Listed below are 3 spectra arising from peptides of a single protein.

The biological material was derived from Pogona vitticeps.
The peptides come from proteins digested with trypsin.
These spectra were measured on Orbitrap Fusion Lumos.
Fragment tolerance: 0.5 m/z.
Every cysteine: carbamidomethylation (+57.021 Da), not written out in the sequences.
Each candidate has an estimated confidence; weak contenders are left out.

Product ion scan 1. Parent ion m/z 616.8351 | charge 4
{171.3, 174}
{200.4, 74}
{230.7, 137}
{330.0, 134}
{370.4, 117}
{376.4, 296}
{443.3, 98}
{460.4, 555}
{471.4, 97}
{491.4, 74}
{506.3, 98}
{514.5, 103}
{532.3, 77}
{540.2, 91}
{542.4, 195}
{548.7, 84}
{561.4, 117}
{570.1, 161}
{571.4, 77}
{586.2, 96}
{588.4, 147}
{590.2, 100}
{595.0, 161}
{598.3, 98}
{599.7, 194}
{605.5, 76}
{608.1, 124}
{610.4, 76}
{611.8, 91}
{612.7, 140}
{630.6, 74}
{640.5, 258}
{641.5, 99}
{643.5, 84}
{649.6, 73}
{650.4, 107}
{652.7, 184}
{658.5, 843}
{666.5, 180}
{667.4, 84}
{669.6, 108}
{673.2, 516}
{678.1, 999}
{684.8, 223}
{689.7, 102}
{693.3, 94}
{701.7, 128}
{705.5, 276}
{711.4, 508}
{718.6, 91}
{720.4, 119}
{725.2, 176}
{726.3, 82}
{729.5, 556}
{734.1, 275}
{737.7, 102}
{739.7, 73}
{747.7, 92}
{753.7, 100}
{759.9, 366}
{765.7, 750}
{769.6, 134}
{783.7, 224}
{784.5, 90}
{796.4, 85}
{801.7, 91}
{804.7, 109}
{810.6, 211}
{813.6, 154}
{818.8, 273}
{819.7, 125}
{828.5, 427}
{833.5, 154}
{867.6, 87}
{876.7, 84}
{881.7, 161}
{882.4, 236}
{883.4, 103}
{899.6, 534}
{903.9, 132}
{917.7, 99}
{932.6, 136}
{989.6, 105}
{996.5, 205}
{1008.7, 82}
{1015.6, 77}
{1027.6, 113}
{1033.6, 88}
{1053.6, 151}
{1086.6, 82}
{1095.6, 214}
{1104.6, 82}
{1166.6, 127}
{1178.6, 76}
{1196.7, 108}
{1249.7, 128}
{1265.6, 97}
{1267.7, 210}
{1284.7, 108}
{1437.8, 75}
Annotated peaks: 658.5 y6, 765.7 y22+++, 729.5 y7, 460.4 y4, 899.6 y9, 673.2 y20+++, 711.4 y21+++ or y7-H2O, 828.5 y8, 783.7 b15++, 171.3 b2, 813.6 y16++, 1053.6 b10, 612.7 prec-H2O++++, 230.7 y4++, 330.0 y6++, 1166.6 b11, 561.4 y5, 1027.6 y10, 514.5 y10++, 506.3 b5, 1265.6 b12, 1008.7 y20++, 1437.8 b14
Matches:
- GLYDGPVHDVIVTAKAVAPTPTSR (confidence 0.99)

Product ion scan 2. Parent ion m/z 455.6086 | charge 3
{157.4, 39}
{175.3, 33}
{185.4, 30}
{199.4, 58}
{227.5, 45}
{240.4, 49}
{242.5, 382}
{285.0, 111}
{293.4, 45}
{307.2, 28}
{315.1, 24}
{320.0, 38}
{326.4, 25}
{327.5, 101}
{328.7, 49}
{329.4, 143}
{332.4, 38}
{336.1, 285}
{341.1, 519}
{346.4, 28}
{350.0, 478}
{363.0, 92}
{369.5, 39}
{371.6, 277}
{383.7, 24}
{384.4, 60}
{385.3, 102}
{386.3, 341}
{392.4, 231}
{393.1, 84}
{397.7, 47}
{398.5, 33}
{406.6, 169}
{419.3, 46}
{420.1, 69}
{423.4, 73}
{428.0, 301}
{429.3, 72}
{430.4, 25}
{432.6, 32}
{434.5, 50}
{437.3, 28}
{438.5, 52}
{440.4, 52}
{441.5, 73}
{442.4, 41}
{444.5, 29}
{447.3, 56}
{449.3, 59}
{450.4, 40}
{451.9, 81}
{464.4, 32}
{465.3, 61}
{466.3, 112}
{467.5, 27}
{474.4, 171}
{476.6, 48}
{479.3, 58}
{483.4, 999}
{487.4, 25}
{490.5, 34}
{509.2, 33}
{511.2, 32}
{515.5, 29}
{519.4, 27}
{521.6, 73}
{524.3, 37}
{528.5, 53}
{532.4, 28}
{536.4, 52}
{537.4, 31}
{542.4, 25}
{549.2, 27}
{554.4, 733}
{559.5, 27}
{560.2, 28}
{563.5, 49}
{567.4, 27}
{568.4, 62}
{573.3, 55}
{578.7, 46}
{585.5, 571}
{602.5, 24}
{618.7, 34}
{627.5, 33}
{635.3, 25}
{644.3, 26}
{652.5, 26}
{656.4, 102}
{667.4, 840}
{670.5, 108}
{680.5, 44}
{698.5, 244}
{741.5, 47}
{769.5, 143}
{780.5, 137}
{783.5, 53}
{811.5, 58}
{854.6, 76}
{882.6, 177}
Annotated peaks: 483.4 y5, 667.4 y7, 554.4 y6 or y11++, 585.5 b5, 350.0 b6++, 242.5 y5++, 386.3 y4, 698.5 b6, 882.6 b8, 406.6 b7++, 329.4 b3, 780.5 y8, 466.3 y5-NH3, 327.5 b9+++, 811.5 b7, 467.5 y5-NH3 13C
Matches:
- RTAQKIIAPPGGR (confidence 0.99)

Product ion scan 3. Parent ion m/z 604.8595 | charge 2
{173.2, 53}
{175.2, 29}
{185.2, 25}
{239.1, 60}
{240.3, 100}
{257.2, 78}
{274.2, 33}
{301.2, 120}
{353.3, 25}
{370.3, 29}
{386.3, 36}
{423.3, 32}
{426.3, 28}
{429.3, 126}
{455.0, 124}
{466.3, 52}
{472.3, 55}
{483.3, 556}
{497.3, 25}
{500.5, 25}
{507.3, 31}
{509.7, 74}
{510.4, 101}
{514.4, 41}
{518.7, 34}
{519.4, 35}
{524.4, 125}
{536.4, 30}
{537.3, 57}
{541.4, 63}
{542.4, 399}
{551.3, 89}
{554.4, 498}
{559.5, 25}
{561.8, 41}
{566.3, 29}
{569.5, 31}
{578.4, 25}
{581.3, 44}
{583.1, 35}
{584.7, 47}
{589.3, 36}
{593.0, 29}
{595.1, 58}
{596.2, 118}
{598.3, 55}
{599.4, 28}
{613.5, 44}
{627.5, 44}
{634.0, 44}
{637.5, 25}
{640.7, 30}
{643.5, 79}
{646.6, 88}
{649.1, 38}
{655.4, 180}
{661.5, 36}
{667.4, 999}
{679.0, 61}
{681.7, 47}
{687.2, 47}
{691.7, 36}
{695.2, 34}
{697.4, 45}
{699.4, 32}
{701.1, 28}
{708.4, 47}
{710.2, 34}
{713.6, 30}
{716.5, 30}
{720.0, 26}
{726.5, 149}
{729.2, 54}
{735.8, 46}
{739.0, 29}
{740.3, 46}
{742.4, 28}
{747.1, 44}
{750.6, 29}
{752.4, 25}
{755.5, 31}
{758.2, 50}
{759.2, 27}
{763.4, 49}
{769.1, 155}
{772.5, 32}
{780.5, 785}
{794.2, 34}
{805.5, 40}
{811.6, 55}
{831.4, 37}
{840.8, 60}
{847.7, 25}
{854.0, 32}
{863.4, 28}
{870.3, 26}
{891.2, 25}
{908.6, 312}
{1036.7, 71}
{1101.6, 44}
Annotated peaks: 667.4 y7, 780.5 y8, 483.3 y5, 554.4 y6, 542.4 b5, 908.6 y9, 655.4 b6, 726.5 b7, 429.3 b4, 524.4 b5-H2O, 455.0 y9++, 301.2 b3, 596.2 prec-H2O++, 1036.7 y10, 537.3 y6-NH3, 173.2 b2, 466.3 y5-NH3, 708.4 b7-H2O, 514.4 a5, 805.5 b8-H2O, 386.3 y4, 175.2 y1, 637.5 b6-H2O
Matches:
- TAQKIIAPPGGR (confidence 0.99)

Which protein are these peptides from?
Dihydropyrimidinase-related protein 4 isoform X1 (DPYSL4, A0ABM5G1G1).

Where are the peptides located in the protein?
GLYDGPVHDVIVTAKAVAPTPTSR (612-635), RTAQKIIAPPGGR (670-682), TAQKIIAPPGGR (671-682).

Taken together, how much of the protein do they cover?
Of the 689 residues in the protein, the peptides cover 37, or 5%.